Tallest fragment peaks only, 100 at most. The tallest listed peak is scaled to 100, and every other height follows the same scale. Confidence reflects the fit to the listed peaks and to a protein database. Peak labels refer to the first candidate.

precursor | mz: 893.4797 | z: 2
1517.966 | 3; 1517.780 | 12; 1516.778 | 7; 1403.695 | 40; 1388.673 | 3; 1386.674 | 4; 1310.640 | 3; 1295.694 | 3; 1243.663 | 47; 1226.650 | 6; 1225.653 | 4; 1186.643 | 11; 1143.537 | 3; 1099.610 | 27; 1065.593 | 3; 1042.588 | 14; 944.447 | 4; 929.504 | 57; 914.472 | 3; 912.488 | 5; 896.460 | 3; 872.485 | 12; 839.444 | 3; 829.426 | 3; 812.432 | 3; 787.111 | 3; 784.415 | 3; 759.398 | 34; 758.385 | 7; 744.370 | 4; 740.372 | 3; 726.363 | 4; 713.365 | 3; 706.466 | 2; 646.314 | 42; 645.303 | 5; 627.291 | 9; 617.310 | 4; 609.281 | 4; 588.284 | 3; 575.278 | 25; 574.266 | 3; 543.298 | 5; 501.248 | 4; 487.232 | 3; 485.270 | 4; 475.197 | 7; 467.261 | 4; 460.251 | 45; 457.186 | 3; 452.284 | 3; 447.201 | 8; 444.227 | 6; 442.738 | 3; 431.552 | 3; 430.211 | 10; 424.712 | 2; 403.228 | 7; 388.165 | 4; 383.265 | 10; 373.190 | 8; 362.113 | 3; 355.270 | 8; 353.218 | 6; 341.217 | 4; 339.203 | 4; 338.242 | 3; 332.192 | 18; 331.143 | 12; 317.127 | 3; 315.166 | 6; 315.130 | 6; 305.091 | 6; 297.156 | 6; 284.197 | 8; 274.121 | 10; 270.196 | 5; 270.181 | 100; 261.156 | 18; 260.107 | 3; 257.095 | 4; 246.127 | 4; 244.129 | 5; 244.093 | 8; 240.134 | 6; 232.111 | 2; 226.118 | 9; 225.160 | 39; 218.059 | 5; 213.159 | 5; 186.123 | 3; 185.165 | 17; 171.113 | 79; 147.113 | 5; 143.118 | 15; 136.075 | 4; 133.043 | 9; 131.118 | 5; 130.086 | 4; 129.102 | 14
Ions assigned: y_1 at 147.113 | y_2 at 261.156 | y_3 at 332.192 | y_4 at 403.228 | y_5 at 460.251 | y_6 at 575.278 | y_7 at 646.314 | y_8 at 759.398 | y_9 at 872.485 | y_10 at 929.504 | y_11 at 1042.588 | y_12 at 1099.610 | y_13 at 1186.643 | y_14 at 1243.663 | y_15 at 1403.695 | y_16 at 1516.778 | b_2 at 171.113 | b_3 at 270.181 | b_4 at 383.265 | b_5 at 543.298 | b_8 at 744.370 | b_10 at 914.472 | y_1-H2O at 129.102 | y_1-NH3 at 130.086 | y_2-NH3 at 244.129 | y_3-NH3 at 315.166 | y_14-H2O at 1225.653 | y_15-NH3 at 1386.674 | b_8-H2O at 726.363 | b_9-H2O at 839.444 | b_10-H2O at 896.460 | a_2 at 143.118 | a_4 at 355.270 | internal-VI-CO at 185.165 | internal-VI at 213.159 | internal-C(cam)G at 218.059 | internal-ADG at 244.093 | internal-IC(cam)-CO at 246.127 | internal-IC(cam) at 274.121 | internal-AVI at 284.197 | internal-C(cam)GS at 305.091 | internal-ADGA at 315.130 | internal-IC(cam)G at 331.143 | internal-GLGL at 341.217 | internal-C(cam)GSG at 362.113 | internal-VIC(cam) at 373.190 | internal-VIC(cam)G at 430.211 | internal-AVIC(cam) at 444.227 | C(cam) immonium at 133.043 | y_14-H2O isotope at 1226.650 | y_16 isotope at 1517.780
Peptide candidates:
1. VAVIC(cam)GSGLGLLADGAANK	99%
Formula: C76H132N22O25S
Calculated mass: 1784.9455 Da
Error: -0.3 ppm
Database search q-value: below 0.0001
Protein: Purine nucleoside phosphorylase (pnp4b, A0A8P4GNP7)
Taxon: Dicentrarchus labrax
Residues whose order the peaks leave open: V1-A2

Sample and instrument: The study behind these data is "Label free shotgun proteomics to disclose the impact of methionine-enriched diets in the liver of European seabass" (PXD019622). The material is from Dicentrarchus labrax. Sample conditions: material: liver; time: 85 days of feeding. The proteins were cleaved with trypsin. The measurements were made on Q Exactive.